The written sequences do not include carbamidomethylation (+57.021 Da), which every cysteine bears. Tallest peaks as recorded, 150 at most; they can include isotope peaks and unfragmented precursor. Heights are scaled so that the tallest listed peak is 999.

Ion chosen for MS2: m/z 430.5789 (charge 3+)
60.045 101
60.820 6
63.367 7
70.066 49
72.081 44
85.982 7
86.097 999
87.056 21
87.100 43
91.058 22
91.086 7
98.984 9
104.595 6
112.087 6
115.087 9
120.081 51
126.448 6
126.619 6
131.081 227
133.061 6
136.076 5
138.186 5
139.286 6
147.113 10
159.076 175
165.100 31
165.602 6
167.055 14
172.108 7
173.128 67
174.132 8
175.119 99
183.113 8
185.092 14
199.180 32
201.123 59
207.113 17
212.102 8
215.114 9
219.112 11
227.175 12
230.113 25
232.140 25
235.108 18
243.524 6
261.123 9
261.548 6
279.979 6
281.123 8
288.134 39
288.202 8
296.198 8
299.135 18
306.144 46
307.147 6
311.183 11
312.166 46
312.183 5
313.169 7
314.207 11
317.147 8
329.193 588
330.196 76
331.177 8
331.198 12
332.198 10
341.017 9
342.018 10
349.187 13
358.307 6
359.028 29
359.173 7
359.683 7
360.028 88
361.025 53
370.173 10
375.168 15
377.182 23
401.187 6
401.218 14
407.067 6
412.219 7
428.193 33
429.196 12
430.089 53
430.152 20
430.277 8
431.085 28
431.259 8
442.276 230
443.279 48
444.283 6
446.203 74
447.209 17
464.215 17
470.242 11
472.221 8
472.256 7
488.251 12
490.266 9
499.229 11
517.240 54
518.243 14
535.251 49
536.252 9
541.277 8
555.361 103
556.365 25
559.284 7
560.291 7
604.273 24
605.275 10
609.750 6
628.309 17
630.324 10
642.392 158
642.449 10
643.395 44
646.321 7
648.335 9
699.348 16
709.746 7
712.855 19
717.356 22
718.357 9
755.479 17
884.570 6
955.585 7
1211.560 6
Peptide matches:
  SAASFALSLLPGR [99%]
PTMs: none
Calculated monoisotopic mass: 1288.7139 Da
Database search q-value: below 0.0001
From protein: Nuclease I (CNAG_00264, J9VDQ8)
Location: 257-269
Precursor neutral mass: 1288.715 Da
Explained peaks: imm L/I 86.097 | y3 329.193 | y4 442.276 | a2 131.081 | b2 159.076 | y6 642.392 | y5 555.361 | a1 60.045 | y1 175.119 | y3 isotope 330.196 | b5-18 446.203 | int. LS-28 173.128 | int. LS 201.123 | b6-18 517.240 | imm F 120.081 | imm P 70.066 | b6 535.251 | y4 isotope 443.279 | y3-17 312.166 | int. ASF 306.144 | y6 isotope 643.395 | imm L/I isotope 87.100 | int. ASF-18 288.134 | int. LL-28 199.180 | y3^2+ 165.100 | y2 232.140 | b3 230.113 | y5 isotope 556.365 | int. AASF 377.182 | b8-18 717.356 | b4-18 299.135 | int. SF 235.108 | b5-18 isotope 447.209 | int. SF-28 207.113 | y7 755.479 | b5 464.215 | b6-18 isotope 518.243 | y3 2nd isotope 331.198 | int. LL 227.175 | y3-18 311.183 | int. FA 219.112 | int. LSL 314.207 | int. FAL 332.198 | b7-18 630.324 | b8-18 isotope 718.357 | y2-17 215.114 | b7 648.335 | b6 isotope 536.252 | b4 317.147 | int. LS-18 183.113 | int. LS-28 isotope 174.132 | b3-18 212.102 | int. LSL-18 296.198 | y3-17 isotope 313.169 | imm R-17 112.087 | y3^2+ isotope 165.602 | y4 2nd isotope 444.283 | int. ASF isotope 307.147 | y3-18 isotope 312.183

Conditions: Sample origin: Cryptococcus neoformans VNI. The study asks how combined iron and copper exposure changes the cytoplasmic proteome of two clinical isolates of Cryptococcus neoformans var. grubii VNI with high and low pathogenicity. Each isolate was grown in minimal medium with or without 50 µM iron plus 500 µM copper, in four biological replicates, and the conditions were compared by label-free quantitative proteomics. The sample: strain: clinical isolate 2807 (VNI); material: cytoplasmic protein extract of yeast cells; medium: minimal medium. The proteins had been digested by trypsin. Note that the instrument was Q Exactive HF.